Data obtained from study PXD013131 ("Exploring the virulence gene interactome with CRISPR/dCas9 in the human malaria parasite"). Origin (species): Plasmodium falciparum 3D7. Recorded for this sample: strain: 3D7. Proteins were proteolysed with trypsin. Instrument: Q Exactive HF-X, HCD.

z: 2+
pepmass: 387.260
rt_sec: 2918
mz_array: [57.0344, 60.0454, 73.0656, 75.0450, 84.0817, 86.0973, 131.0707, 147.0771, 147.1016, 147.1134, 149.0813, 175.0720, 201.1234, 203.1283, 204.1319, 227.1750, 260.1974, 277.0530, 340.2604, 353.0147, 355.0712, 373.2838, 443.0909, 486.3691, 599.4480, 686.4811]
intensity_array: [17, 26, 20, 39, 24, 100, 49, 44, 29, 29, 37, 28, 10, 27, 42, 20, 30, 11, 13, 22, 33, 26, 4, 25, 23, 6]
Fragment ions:
mz,ion
147.1134,y(1) +K
260.1974,y(2) +L
373.2838,y(3) +L
486.3691,y(4) +L
599.4480,y(5) +L
686.4811,y(6) +S
175.0720,b(2) +SS
60.0454,a(1)
147.0771,a(2)
201.1234,internal SL
227.1750,internal LL
340.2604,internal LLL
84.0817,imm(K-NH3)
86.0973,imm(L/I)
Proposed peptide: SSLLLLK
Assignment confidence: doubtful, 35%
Runners-up: SSILLLK [doubtful, 30%]; SSIILIK [doubtful, 30%]